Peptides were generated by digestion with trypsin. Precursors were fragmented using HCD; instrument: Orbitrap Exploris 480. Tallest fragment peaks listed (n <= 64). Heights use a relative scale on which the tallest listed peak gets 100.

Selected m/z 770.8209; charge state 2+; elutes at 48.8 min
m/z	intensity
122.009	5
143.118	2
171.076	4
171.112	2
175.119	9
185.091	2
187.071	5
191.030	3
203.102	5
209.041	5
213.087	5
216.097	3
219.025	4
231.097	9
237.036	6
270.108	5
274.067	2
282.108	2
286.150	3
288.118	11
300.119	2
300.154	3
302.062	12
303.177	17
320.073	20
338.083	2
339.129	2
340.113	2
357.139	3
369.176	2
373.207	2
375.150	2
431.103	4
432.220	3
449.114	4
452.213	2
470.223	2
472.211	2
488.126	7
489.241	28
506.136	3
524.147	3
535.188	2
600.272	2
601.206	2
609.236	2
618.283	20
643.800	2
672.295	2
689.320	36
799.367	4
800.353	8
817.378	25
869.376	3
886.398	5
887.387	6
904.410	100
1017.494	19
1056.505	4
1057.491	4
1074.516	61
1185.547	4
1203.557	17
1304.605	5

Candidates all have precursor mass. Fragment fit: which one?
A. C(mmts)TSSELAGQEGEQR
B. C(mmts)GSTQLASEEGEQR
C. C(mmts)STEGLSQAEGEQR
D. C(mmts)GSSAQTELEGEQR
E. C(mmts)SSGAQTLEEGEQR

Best fit: C
Matches among the b and y ions: 7 for A, 5 for B, 15 for C, 5 for D and 7 for E.

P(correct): 99%
Fragment ions: 904.410 y8, 1074.516 y10, 689.320 y6, 489.241 y4, 817.378 y7, 320.073 b3-H2O, 618.283 y5, 1017.494 y9, 1203.557 y11, 303.177 y2, 288.118 TEG internal, 175.119 y1, 231.097 TE internal, 800.353 y7-NH3, 237.036 b2, 887.387 y8-NH3, 122.009 a1, 1304.605 y12, 209.041 a2, 270.108 TEG-H2O internal, 203.102 TE-CO internal, 187.071 EG internal, 213.087 TE-H2O internal, 886.398 y8-H2O, 1056.505 y10-H2O, 1057.491 y10-NH3, 1185.547 y11-H2O, 449.114 b4-H2O, 799.367 y7-H2O, 219.025 b2-H2O, 286.150 y2-NH3, 300.154 EGL internal, 216.097 SQ internal, 506.136 b5-H2O, 524.147 b5, 432.220 y3, 171.112 GL internal, 338.083 b3, 375.150 STEG internal, 643.800 y12-H2O++, 472.211 y4-NH3, 672.295 y6-NH3, 600.272 y5-H2O, 143.118 GL-CO internal